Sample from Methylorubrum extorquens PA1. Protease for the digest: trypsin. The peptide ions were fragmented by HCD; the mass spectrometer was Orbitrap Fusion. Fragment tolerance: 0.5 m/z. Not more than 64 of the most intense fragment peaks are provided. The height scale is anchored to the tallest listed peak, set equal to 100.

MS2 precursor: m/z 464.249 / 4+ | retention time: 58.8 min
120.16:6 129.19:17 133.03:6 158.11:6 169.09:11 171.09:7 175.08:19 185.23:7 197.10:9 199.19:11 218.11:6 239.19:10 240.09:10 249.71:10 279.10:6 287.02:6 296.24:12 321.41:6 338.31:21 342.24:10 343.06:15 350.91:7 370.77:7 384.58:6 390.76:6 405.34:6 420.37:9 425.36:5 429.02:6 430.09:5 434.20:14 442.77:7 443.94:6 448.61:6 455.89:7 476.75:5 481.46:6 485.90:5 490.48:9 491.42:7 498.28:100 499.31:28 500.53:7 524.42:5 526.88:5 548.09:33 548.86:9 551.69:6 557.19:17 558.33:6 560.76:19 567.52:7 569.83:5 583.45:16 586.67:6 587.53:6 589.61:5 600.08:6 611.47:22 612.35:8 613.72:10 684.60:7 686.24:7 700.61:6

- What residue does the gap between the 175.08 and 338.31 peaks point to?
  The interval measures 163.23 and matches tyrosine (Y), residue mass 163.06.

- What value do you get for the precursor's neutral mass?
  The m/z less the proton mass (1.00728), all multiplied by 4, is 1852.967 Da.

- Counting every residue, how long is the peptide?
  15 residues in total.

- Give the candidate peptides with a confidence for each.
  QKFGKPVVIDMLC[+57.0215]YR (99%)

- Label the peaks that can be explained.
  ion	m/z
y3	498.28
b10-H2O²⁺	548.09
y4	611.47
y2	338.31
y1	175.08
b10²⁺	557.19
b2²⁺	129.19
b2-H2O	239.19
y3²⁺	249.71
b9-H2O²⁺	490.48
y4 iso1	612.35
imm(F)	120.16
y7²⁺	485.90